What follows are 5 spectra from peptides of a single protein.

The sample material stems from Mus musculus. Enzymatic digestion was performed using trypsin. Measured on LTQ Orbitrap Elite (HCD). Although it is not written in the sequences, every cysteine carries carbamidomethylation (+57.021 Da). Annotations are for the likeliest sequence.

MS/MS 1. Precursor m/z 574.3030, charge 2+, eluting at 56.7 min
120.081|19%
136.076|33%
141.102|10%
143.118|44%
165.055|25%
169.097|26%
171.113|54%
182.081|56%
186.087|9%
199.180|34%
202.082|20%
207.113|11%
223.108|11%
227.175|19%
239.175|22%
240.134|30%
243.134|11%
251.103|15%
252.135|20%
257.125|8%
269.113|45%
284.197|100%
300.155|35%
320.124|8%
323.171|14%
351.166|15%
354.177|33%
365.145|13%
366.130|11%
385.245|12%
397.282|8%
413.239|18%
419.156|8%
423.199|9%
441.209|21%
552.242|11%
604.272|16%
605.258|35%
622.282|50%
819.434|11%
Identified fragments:
- 182.081: y1
- 269.113: y2
- 622.282: y6
- 171.113: b2
- 284.197: b3
- 397.282: b4
- 251.103: y2-H2O
- 365.145: y3-H2O
- 366.130: y3-NH3
- 604.272: y6-H2O
- 605.258: y6-NH3
- 143.118: a2
- 141.102: int. PA-CO
- 169.097: int. PA
- 186.087: int. AN
- 199.180: int. LL-CO
- 202.082: int. NS
- 227.175: int. LL
- 240.134: int. PAA
- 243.134: int. IE
- 257.125: int. AAN
- 354.177: int. PAAN
- 441.209: int. PAANS
- 136.076: imm Y
Best candidate: GLLIEPAANSY - 99%

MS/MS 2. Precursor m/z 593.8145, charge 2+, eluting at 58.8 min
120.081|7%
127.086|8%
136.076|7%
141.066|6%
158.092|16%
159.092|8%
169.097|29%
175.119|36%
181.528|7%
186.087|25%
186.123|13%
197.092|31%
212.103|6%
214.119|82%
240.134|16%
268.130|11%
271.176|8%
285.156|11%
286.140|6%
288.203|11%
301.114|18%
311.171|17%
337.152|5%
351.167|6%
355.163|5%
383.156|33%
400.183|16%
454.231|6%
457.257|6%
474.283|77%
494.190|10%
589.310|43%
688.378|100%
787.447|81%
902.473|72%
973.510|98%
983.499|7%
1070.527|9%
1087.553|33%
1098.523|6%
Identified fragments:
- 175.119: y1
- 288.203: y2
- 474.283: y3
- 589.310: y4
- 688.378: y5
- 787.447: y6
- 902.473: y7
- 973.510: y8
- 1087.553: y9
- 214.119: b2
- 285.156: b3
- 400.183: b4
- 158.092: y1-NH3
- 271.176: y2-NH3
- 457.257: y3-NH3
- 1070.527: y9-NH3
- 197.092: b2-NH3
- 268.130: b3-NH3
- 383.156: b4-NH3
- 186.123: a2
- 186.087: int. NA
- 286.140: int. ADV
- 301.114: int. NAD
- 159.092: imm W
Best candidate: VNADVVDWIR - 99%

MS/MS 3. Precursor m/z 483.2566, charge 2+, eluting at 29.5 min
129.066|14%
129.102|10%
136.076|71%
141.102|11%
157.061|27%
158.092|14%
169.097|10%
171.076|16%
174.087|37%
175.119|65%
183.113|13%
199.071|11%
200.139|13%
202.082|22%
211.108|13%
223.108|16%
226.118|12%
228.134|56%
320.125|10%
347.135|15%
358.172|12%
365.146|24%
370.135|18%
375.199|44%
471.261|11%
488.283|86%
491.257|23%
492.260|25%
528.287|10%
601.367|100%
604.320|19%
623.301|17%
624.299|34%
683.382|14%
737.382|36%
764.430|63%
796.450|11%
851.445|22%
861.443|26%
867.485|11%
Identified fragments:
- 175.119: y1
- 375.199: y3
- 488.283: y4
- 601.367: y5
- 764.430: y6
- 202.082: b2
- 365.146: b3
- 158.092: y1-NH3
- 358.172: y3-NH3
- 471.261: y4-NH3
- 347.135: b3-H2O
- 174.087: a2
- 136.076: imm Y
Best candidate: NSYLLAER - 99%

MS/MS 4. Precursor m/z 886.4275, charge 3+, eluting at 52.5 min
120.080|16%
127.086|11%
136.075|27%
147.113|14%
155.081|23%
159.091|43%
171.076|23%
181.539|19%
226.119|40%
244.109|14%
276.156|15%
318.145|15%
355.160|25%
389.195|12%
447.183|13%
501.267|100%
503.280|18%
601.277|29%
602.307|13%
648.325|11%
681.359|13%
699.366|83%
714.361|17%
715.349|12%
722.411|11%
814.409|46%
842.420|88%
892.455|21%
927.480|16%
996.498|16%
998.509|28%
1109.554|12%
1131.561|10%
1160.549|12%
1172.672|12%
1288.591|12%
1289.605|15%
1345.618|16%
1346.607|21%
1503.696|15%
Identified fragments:
- 147.113: y1
- 276.156: y2
- 501.267: y4
- 602.307: y5
- 699.366: y6
- 927.480: y8
- 998.509: y9
- 389.195: b3
- 601.277: b5
- 714.361: b6
- 842.420: b7
- 996.498: b9
- 1288.591: b11
- 1345.618: b12
- 681.359: y6-H2O
- 1109.554: y10-NH3
- 648.325: y11-NH3^2
- 127.086: int. PG-CO
- 155.081: int. PG
- 226.119: int. QP
- 244.109: int. GW
- 318.145: int. PGY
- 355.160: int. PQE
- 136.075: imm Y
- 159.091: imm W
- 1289.605: b11 M+1
Best candidate: MTRPDLQPGYEGWQAIDPTPQEK - 99%

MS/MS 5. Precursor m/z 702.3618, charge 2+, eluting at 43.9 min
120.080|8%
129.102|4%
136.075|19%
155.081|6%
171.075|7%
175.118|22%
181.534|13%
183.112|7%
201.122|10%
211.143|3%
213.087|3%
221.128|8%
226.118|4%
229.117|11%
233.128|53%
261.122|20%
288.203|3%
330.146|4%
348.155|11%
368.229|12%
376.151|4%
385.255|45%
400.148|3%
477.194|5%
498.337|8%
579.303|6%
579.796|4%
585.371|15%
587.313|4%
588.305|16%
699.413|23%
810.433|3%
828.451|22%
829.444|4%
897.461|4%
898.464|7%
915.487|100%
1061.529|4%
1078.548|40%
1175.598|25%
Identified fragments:
- 175.118: y1
- 288.203: y2
- 385.255: y3
- 498.337: y4
- 585.371: y5
- 699.413: y6
- 828.451: y7
- 915.487: y8
- 1078.548: y9
- 1175.598: y10
- 588.305: y10^2
- 229.117: b2
- 368.229: y3-NH3
- 898.464: y8-NH3
- 1061.529: y9-NH3
- 579.303: y10-H2O^2
- 579.796: y10-NH3^2
- 201.122: a2
- 211.143: int. IP
- 213.087: int. DP
- 233.128: int. PY-CO
- 261.122: int. PY
- 330.146: int. PYS-H2O
- 348.155: int. PYS
- 376.151: int. DPY
- 477.194: int. PYSE
- 136.075: imm Y
Best candidate: LDPYSENSIPLR - 99%

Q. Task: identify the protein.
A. Protein-glutamine gamma-glutamyltransferase 2 (Tgm2, P21981).

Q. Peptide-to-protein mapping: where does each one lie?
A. MTRPDLQPGYEGWQAIDPTPQEK (342-364), VNADVVDWIR (397-406), LDPYSENSIPLR (533-544), GLLIEPAANSY (564-574), NSYLLAER (572-579).

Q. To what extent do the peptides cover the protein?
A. Of the 686 residues in the protein, the peptides cover 61, or 9%.